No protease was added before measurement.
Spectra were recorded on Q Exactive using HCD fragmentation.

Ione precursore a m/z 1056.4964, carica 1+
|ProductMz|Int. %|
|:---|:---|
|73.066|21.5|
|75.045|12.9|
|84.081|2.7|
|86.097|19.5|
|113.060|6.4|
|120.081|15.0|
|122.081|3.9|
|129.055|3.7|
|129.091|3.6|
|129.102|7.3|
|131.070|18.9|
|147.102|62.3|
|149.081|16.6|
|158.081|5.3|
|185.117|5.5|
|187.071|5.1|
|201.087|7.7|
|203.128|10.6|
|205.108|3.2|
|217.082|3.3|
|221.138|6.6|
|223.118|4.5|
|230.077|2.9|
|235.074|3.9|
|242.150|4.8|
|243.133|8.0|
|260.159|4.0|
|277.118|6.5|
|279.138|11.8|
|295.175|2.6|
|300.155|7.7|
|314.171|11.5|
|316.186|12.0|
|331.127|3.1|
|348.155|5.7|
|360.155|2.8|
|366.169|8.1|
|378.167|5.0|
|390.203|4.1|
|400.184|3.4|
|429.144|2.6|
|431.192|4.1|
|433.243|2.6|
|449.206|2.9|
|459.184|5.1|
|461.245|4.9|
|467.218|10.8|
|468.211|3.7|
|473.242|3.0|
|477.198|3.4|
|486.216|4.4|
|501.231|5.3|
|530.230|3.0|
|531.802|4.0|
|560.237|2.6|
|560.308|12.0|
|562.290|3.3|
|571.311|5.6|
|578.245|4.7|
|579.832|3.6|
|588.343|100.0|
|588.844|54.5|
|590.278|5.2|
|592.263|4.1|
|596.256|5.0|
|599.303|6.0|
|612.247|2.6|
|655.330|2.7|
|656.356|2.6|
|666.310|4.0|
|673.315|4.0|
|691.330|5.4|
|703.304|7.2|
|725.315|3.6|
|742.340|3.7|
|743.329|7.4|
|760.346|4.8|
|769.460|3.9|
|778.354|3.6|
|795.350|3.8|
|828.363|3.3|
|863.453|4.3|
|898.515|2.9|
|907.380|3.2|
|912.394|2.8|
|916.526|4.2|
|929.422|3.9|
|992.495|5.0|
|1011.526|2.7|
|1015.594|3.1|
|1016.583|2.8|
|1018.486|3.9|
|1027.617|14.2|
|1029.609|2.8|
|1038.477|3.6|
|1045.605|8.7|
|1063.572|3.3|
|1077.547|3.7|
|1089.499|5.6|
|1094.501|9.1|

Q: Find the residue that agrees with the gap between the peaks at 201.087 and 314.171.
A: The spacing of 113.084 matches leucine or isoleucine (L/I), whose residue mass is 113.084.

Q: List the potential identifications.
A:
1. AEIFETSM[+15.9949]L (secure)

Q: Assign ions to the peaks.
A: y(2) (279.138) | y(3) (366.169) | y(4) (467.218) | y(5) (596.256) | y(6) (743.329) | b(2) (201.087) | b(3) (314.171) | b(5) (590.278) | b(6) (691.330) | y(4)-H2O (449.206) | y(5)-H2O (578.245) | y(6)-H2O (725.315) | b(6)-H2O (673.315) | b(7)-H2O (760.346) | b(8)-H2O (907.380) | a(5) (562.290) | precursor-CH4SO (992.495) | precursor-H2O (1038.477) | Imm-L/I (86.097) | Imm-F (120.081)

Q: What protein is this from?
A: Tyrosine-protein kinase JAK1 (JAK1, P23458), residues 283 to 291.